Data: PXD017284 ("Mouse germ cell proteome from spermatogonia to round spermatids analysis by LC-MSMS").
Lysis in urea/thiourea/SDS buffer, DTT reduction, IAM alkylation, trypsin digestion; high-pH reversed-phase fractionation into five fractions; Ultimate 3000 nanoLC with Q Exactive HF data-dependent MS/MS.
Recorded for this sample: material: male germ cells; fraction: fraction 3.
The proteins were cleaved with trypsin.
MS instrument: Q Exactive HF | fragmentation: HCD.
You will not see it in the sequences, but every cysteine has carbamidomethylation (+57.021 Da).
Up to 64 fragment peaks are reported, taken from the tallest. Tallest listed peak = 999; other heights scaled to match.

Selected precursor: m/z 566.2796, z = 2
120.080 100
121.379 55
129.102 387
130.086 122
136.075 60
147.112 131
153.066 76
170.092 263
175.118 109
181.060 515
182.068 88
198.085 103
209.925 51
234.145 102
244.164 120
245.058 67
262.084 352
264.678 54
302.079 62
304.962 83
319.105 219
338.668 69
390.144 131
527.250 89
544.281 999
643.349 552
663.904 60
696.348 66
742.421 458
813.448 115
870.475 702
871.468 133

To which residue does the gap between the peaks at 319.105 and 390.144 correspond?
Delta = 71.039; match: alanine (A) (residue mass 71.037).

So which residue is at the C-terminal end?
It is arginine (R).

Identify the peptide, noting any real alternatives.
NM[Oxidation]GAVVPQGSR
How sure: secure, 99%

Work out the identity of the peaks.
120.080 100 unknown
121.379 55 unknown
129.102 387 unknown
130.086 122 unknown
136.075 60 unknown
147.112 131 unknown
153.066 76 unknown
170.092 263 unknown
175.118 109 y1
181.060 515 unknown
182.068 88 unknown
198.085 103 b2-CH4SO
209.925 51 unknown
234.145 102 unknown
244.164 120 unknown
245.058 67 b2-NH3
262.084 352 b2
264.678 54 unknown
302.079 62 b3-NH3
304.962 83 unknown
319.105 219 b3
338.668 69 unknown
390.144 131 b4
527.250 89 y5-NH3
544.281 999 y5
643.349 552 y6
663.904 60 unknown
696.348 66 unknown
742.421 458 y7
813.448 115 y8
870.475 702 y9
871.468 133 unknown

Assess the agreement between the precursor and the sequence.
Error in ppm: -4.9 (calculated m/z 566.2824).